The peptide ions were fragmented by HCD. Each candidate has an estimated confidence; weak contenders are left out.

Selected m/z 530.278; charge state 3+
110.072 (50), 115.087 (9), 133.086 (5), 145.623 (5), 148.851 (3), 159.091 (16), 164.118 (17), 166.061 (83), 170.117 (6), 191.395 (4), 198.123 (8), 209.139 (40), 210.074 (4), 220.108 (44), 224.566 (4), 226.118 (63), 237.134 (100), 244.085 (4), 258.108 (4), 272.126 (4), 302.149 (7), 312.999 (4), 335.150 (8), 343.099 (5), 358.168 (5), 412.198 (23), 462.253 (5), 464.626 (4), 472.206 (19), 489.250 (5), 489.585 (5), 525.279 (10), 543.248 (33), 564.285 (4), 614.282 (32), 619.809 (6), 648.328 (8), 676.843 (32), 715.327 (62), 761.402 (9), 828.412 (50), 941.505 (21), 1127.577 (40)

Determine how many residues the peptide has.
The peptide is 13 residues long.

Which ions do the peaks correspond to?
y2 +C(cam)R	335.15
y3 +H	472.21
y4 +A	543.25
y4++	272.13
y5 +A	614.28
y6 +T	715.33
y6++	358.17
y7 +L	828.41
y8 +L	941.51
y9 +W	1127.58
y9++	564.29
y11++ +PQ	676.84
b2 +VH	237.13
b4 +PQ	462.25
b5 +W	648.33
b6 +L	761.40
y10-NH3++	619.81
a2	209.14
internal PQ-CO	198.12
internal PQ	226.12
internal PQW	412.20
internal PQWL	525.28
imm. H	110.07
imm. W	159.09

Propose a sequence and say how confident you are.
VHPQWLLTAAHC(cam)R
P(correct): 99%
Could also be: none close

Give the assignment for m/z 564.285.
For m/z 564.285, the assignment is y9++: the last 9 residues (WLLTAAHCR), charge 2+.

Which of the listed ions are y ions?
y2, y3, y4, y5, y6, y7, y8, y9 and y11.